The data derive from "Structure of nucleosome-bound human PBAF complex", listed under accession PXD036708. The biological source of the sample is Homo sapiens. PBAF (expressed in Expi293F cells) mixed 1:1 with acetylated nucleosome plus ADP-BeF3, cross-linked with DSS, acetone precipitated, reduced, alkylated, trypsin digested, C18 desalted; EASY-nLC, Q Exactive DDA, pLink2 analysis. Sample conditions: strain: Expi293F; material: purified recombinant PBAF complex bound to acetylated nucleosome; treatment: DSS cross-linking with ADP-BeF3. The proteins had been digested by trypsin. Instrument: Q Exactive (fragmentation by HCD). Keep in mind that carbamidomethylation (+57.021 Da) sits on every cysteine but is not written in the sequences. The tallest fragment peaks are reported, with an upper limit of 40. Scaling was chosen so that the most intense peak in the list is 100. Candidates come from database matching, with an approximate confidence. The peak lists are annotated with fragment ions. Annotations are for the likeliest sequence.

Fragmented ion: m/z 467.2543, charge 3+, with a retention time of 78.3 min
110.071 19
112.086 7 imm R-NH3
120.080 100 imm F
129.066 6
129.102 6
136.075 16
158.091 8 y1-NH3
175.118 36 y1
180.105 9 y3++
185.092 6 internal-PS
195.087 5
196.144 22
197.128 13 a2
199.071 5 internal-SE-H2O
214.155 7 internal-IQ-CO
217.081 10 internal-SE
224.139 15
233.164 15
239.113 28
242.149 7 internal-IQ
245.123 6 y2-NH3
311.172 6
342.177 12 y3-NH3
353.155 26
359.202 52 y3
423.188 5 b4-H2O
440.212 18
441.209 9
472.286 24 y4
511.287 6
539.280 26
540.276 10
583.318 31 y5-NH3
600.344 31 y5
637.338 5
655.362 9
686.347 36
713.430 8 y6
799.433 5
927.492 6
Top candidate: (pyro)-QLSEVFIQLPSR - 99%
Molecular formula: C64H102N16O19
Calculated mass: 1398.7507 Da
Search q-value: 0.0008
Measured neutral mass: 1398.741 Da
Residues whose order the peaks leave open: Q1-F6, P10-S11